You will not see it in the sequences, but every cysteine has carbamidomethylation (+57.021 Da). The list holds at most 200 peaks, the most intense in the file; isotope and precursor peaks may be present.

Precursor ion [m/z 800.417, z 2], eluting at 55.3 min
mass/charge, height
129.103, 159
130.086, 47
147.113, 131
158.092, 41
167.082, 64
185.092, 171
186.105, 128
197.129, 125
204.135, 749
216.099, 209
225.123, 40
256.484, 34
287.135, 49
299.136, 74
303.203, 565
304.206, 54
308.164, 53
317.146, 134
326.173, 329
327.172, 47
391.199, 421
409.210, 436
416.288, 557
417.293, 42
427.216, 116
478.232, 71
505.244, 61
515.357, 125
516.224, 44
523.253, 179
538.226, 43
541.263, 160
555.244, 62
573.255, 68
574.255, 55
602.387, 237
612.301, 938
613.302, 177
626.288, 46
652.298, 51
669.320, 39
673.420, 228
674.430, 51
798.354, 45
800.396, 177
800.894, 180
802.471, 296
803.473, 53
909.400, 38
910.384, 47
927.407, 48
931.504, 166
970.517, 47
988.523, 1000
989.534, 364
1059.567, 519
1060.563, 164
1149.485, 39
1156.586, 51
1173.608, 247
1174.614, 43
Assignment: [-17.0265]-QITTNAGEEASVIVGK
Confidence: 99%
PTMs: cyclisation to pyroglutamate on the N-terminus | Molecular formula: C68H114N18O26 | Explained intensity: 84% | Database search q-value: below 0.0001 | Protein: Chaperonin GroEL (groEL, P0CB35) | Residues: 452-467 | Protein's organism: Brucella abortus
Fragment annotation: y1 (147.113), y2 (204.135), y3 (303.203), y4 (416.288), y5 (515.357), y6 (602.387), y7 (673.420), y8 (802.471), y9 (931.504), y10 (988.523), y11 (1059.567), y12 (1173.608), b2 (225.123), b3 (326.173), b4 (427.216), b5 (541.263), b6 (612.301), b7 (669.320), b8 (798.354), b9 (927.407), y1-H2O (129.103), y1-NH3 (130.086), y10-H2O (970.517), y12-NH3 (1156.586), b3-H2O (308.164), b4-H2O (409.210), b5-H2O (523.253), b7-NH3 (652.298), b9-H2O (909.400), b9-NH3 (910.384), a2 (197.129), int TN (216.099), int TNA (287.135), int TTN-H2O (299.136), int TTN (317.146), y3 M+1 (304.206), y4 M+1 (417.293), b6 M+1 (613.302), y8 M+1 (803.473), y10 M+1 (989.534), y11 M+1 (1060.563), y12 M+1 (1174.614)

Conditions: This sample is of Brucella abortus origin. Sample conditions: strain: 104-M; material: cells. Protease used: trypsin. Acquisition instrument: Q Exactive.